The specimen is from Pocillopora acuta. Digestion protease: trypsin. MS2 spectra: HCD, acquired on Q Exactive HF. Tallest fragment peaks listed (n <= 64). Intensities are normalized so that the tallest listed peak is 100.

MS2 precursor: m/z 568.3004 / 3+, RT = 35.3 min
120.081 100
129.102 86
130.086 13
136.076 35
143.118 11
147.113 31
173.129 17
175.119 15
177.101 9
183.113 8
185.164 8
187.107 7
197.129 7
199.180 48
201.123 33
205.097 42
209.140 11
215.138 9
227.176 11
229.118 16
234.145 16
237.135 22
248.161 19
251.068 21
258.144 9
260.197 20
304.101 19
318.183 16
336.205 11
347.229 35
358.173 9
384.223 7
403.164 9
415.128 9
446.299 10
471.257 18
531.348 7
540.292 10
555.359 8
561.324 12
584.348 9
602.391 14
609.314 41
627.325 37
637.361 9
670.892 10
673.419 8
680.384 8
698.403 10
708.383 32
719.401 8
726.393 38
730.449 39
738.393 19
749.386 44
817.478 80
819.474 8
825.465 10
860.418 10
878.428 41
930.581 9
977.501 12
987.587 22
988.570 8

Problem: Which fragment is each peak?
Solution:
120.081  imm(F)
129.102  y1-H2O
749.386  y7
205.097  internal FG
878.428  y8
609.314  b6-H2O
726.393  b7
627.325  b6
347.229  y3
201.123  internal VT
708.383  b7-H2O
147.113  y1
237.135  b2
248.161  y2
173.129  internal VT-CO
229.118  internal VE
130.086  y1-NH3
561.324  y5
977.501  y9
336.205  b3
209.140  a2
860.418  y8-H2O
540.292  b5
825.465  b8
698.403  a7
446.299  y4
403.164  internal GMDV
215.138  y4-NH3 2+
177.101  internal FG-CO
183.113  internal VT-H2O
187.107  internal SV

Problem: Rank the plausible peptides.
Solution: HVVFGSVVEGMDVVTK, confident

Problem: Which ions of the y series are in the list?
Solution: y1, y2, y3, y4, y5, y7, y8 and y9.

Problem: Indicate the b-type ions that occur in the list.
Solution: b2, b3, b5, b6, b7 and b8.

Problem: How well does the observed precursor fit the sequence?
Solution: Expected m/z 568.2993; deviation +2.0 ppm.

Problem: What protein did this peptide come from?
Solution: Peptidyl-prolyl cis-trans isomerase (pdam_00014263, A0A3M6UIN0, Pocillopora damicornis), residues 126 to 141.